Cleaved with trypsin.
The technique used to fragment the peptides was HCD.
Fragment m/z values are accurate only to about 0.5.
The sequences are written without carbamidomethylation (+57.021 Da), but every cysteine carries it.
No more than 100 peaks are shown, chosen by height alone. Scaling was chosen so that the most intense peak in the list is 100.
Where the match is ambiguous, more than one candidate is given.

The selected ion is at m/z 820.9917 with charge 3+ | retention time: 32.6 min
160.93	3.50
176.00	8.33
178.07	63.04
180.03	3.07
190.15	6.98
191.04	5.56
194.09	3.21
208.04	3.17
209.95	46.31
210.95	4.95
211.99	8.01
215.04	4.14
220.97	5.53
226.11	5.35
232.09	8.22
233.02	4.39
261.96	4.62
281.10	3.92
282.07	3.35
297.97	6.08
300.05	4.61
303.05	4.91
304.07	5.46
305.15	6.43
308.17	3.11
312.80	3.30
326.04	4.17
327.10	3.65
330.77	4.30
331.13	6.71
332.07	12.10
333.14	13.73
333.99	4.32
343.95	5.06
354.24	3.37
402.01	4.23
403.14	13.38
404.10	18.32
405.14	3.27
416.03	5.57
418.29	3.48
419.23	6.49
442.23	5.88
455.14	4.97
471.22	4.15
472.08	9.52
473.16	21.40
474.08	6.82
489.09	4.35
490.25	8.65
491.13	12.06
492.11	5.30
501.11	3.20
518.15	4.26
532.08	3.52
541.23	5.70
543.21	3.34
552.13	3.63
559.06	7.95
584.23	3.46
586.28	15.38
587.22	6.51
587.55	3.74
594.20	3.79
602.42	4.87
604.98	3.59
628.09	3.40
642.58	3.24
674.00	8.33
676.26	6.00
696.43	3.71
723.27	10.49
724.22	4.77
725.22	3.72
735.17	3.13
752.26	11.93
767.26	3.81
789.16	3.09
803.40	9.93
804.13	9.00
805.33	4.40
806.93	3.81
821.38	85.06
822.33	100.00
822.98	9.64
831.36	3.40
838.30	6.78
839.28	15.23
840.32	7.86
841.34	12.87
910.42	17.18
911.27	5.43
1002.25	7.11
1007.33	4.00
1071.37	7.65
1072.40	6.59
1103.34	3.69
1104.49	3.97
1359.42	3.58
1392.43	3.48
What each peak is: 215.04 -> y(2)-NH3+; 232.09 -> y(2)+; 297.97 -> b(2)+; 404.10 -> y(4)+; 405.14 -> y(4)+ 13C; 501.11 -> b(9)++; 696.43 -> b(12)++; 723.27 -> b(7)+; 724.22 -> b(7)+ 13C; 752.26 -> y(7)+; 803.40 -> y(14)-H2O++ or b(14)-NH3++; 838.30 -> b(8)+; 839.28 -> y(8)+; 840.32 -> y(8)+ 13C; 910.42 -> y(9)+; 911.27 -> y(9)+ 13C; 1359.42 -> y(12)+
Possible peptides:
  CHPATGVDYTCECASGYQGDGR 0.99
Monoisotopic mass: 2459.9529 Da
Precursor mass error: +0.2 ppm
Matched intensity: 16%
Cleavages seen: 11 of 21
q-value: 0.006
Observed mass: 2459.953 Da
Residues the ladder does not order: C1-H2, P3-V7, C11-E12, G16-Q18, G19-D20, G21-R22